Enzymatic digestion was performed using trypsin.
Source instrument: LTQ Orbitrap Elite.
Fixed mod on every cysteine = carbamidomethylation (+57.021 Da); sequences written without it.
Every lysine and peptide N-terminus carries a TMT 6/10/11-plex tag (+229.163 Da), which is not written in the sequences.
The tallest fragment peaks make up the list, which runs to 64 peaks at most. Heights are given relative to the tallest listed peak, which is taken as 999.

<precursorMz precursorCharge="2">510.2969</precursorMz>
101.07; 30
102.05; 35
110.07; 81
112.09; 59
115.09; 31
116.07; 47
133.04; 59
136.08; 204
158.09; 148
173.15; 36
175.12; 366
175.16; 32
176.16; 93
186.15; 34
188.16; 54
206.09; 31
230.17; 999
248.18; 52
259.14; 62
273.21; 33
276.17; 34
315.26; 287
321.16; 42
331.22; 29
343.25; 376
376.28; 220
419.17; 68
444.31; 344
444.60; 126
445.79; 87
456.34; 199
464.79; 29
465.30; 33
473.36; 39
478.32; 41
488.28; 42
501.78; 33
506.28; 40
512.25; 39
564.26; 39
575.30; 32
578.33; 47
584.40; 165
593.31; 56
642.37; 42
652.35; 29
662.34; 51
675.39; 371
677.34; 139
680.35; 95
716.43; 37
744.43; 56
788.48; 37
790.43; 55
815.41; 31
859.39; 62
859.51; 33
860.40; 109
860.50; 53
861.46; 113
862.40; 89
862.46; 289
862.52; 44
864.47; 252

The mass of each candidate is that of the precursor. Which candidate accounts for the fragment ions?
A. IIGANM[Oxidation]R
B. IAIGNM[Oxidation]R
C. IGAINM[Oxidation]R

A, peptide IIGANM[Oxidation]R. How many b and y ions match? 6 for A, 4 for B and 4 for C.

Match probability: 0.95
Explained peaks: R-NH3 immonium (112.09), y1-NH3 (158.09), y1 (175.12), tag ion (230.17), a1 (315.26), b1 (343.25), y3-NH3 (419.17), b2 (456.34), precursor-NH3^2 (501.78), y5 (564.26), b4 (584.40), y6 (677.34)